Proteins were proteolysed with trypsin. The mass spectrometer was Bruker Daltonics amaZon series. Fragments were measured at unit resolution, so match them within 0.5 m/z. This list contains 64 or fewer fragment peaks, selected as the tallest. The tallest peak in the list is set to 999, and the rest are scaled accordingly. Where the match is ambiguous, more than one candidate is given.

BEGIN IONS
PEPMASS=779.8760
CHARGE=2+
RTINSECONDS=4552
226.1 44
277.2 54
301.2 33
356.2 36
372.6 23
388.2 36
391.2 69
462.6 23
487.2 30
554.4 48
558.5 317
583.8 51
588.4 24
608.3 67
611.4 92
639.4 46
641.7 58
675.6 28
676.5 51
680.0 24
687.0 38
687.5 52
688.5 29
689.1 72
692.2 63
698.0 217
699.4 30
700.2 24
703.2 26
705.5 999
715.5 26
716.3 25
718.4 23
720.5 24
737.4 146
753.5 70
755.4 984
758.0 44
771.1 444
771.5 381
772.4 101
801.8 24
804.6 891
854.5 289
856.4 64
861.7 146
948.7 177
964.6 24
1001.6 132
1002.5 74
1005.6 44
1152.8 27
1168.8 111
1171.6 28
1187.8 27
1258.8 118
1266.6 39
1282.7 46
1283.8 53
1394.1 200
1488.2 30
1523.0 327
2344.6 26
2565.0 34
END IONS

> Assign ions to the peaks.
[(277.2, "y2"), (391.2, "y3"), (554.4, "y4"), (611.4, "y5"), (755.4, "y7"), (854.5, "y8"), (1001.6, "y9"), (1171.6, "y11"), (1258.8, "y12"), (301.2, "b3"), (558.5, "b6"), (705.5, "b7"), (804.6, "b8"), (861.7, "b9"), (948.7, "b10"), (1005.6, "b11"), (1168.8, "b12"), (1282.7, "b13"), (737.4, "y7-H2O"), (687.5, "b7-H2O"), (771.1, "p-H2O++"), (1002.5, "y9 isotope")]

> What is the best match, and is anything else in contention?
KTASGLFVGSGYNEE
Estimated confidence: 99%

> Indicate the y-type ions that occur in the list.
y2, y3, y4, y5, y7, y8, y9, y11 and y12.

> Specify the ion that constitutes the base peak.
At m/z 705.5 the ion is b7, which denotes the first 7 residues (KTASGLF), charge 1+.

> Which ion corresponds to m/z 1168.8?
m/z 1168.8 is due to b12, that is, the first 12 residues (KTASGLFVGSGY), charge 1+.

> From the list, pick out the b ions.
b3, b6, b7, b8, b9, b10, b11, b12 and b13.